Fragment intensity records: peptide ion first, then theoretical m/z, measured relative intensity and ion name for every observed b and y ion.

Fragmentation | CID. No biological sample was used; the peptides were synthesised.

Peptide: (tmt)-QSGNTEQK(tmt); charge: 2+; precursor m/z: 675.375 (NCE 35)
358.2288  43 = b1
376.2757  42 = y1
445.2608  26 = b2
502.2823  12 = b3
504.3343  66 = y2
616.3252  21 = b4
633.3769  21 = y3
717.3729  12 = b5
734.4246  15 = y4
846.4155  70 = b6
848.4675  14 = y5
905.4890  44 = y6
974.4741  34 = b7
992.5210  100 = y7

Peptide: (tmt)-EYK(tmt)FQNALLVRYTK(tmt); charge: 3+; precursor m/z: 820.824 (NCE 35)
359.2128  14 = b1
376.2757  55 = y1
448.2818  5 = y5(2+)
477.3234  36 = y2
513.8049  9 = b4(2+)
522.2761  9 = b2
561.3658  9 = y7(2+)
577.8342  9 = b5(2+)
596.8844  9 = y8(2+)
634.8556  64 = b6(2+)
640.3867  50 = y3
653.9059  9 = y9(2+)
670.3741  82 = b7(2+)
717.9351  27 = y10(2+)
726.9162  100 = b8(2+)
783.4583  68 = b9(2+)
791.4694  45 = y11(2+)
796.4879  14 = y4
832.9924  18 = b10(2+)
879.5340  23 = b3
895.5563  14 = y5
911.0430  36 = b11(2+)
970.0983  32 = y12(2+)
992.5746  14 = b12(2+)
1008.6403  9 = y6
1026.6024  9 = b4
1043.0985  36 = b13(2+)
1051.6300  77 = y13(2+)
1121.7244  14 = y7
1154.6610  55 = b5
1192.7615  9 = y8
1268.7040  9 = b6
1306.8044  9 = y9
1339.7411  18 = b7
1434.8630  5 = y10
1452.8251  9 = b8
1565.9092  5 = b9

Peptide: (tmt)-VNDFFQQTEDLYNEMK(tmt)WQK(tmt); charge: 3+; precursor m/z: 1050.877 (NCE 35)
329.2386  9 = b1
376.2757  26 = y1
443.2816  10 = b2
504.3343  22 = y2
524.3394  5 = y4(2+)
558.3085  90 = b3
589.8596  19 = y5(2+)
654.3809  12 = y6(2+)
690.4136  39 = y3
705.3769  32 = b4
711.4024  26 = y7(2+)
792.9341  18 = y8(2+)
849.4761  79 = y9(2+)
852.4453  28 = b5
906.9896  19 = y10(2+)
971.5109  10 = y11(2+)
980.5039  31 = b6
1022.0347  24 = y12(2+)
1086.0640  16 = y13(2+)
1108.5625  28 = b7
1150.0933  12 = y14(2+)
1178.7120  19 = y5
1209.6101  8 = b8
1223.6274  23 = y15(2+)
1231.1091  59 = b16(2+)
1297.1617  100 = y16(2+)
1307.7546  15 = y6
1324.1488  35 = b17(2+)
1338.6527  15 = b9
1354.6752  16 = y17(2+)
1388.1781  30 = b18(2+)
1411.6967  48 = y18(2+)
1421.7975  26 = y7
1453.6797  63 = b10
1566.7638  14 = b11
1584.8608  15 = y8
1697.9449  8 = y9
1729.8270  4 = b12
1812.9718  5 = y10
1843.8700  2 = b13
1942.0144  4 = y11
1972.9126  5 = b14